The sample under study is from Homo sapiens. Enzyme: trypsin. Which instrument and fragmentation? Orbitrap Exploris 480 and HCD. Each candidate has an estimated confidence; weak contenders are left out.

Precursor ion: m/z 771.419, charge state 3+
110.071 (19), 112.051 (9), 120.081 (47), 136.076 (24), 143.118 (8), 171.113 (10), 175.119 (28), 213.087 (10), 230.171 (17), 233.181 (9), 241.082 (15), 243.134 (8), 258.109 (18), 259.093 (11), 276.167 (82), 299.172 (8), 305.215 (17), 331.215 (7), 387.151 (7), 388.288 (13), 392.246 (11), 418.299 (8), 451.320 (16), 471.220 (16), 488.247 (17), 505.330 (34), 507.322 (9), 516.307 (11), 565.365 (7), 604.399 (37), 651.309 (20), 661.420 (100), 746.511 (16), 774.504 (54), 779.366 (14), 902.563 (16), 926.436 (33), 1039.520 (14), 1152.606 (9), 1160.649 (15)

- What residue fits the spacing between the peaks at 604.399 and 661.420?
  Between the peaks lies a gap of 57.021, matching glycine (G), for which the residue mass is 57.021.

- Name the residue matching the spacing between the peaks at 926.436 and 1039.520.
  The difference is 113.084, which corresponds to leucine or isoleucine (L/I), residue mass 113.084.

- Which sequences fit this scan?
  (tmtpro)-SLVGLQEELLFQYPDTR
Confidence: 0.99

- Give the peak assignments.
  y1 (175.12), y2 (276.17), y4 (488.25), y5 (651.31), y6 (779.37), y7 (926.44), y8 (1039.52), y9 (1152.61), b1 (392.25), b2 (505.33), b3 (604.40), b4 (661.42), b5 (774.50), b6 (902.56), b8 (1160.65), y4-NH3 (471.22), a5 (746.51), int GL-CO (143.12), int GL (171.11), int PD (213.09), int EE-H2O (241.08), int EL (243.13), int QE (258.11), int EE (259.09), int GLQ (299.17), int QEE (387.15), F immonium (120.08), Y immonium (136.08), tag ion (305.22)

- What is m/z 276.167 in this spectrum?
  m/z 276.167, ion y2, the last 2 residues (TR), charge 1+.